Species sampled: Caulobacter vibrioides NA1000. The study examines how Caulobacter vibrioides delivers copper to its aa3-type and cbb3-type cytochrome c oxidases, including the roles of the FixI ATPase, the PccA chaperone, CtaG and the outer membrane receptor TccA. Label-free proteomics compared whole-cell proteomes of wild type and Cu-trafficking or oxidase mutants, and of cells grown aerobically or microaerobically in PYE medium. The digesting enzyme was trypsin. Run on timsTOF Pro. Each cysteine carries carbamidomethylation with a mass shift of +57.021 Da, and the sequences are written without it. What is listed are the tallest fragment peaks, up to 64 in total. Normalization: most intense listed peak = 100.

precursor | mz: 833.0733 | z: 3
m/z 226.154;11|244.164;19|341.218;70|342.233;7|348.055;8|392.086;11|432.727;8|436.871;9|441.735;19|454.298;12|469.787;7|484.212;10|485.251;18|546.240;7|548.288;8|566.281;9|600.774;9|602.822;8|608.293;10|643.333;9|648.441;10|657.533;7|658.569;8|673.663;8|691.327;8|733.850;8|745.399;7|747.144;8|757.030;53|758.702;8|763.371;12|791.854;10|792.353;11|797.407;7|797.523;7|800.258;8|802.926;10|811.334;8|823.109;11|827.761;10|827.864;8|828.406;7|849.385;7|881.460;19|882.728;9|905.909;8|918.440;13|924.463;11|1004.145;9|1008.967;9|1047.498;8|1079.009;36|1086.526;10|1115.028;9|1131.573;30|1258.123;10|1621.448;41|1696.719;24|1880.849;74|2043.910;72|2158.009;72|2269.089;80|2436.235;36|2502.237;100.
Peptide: IDYRPVHSYTM[Oxidation]SDDIAYIPPK
Match confidence: 99%
Modified residues: oxidation on M11; Chemical formula: C113H169N27O35S; Calculated mass: 2496.1995 Da; Precursor mass error: -0.6 ppm; Matched intensity: 42%; Bonds covered: 10 of 20; Source protein: Succinate dehydrogenase flavoprotein subunit (CCNA_03642, A0A0H3CCQ9); Protein's organism: Caulobacter vibrioides; Observed mass: 2496.198 Da; Order not shown by the fragments: I1-D2, Y3-R4, P5-H7, S8-Y9, T10-S12, I15-A16, P20-K21
Fragment matches:
  226.154 y2-H2O
  244.164 y2
  341.218 y3
  432.727 b7-NH3++
  454.298 y4
  548.288 b4
  566.281 b9++
  608.293 b10-NH3++
  733.850 b12++
  881.460 b7
  918.440 y16-NH3++
  1079.009 b18++
  1131.573 b9
  1696.719 b14
  1880.849 b16
  2043.910 b17
  2269.089 y19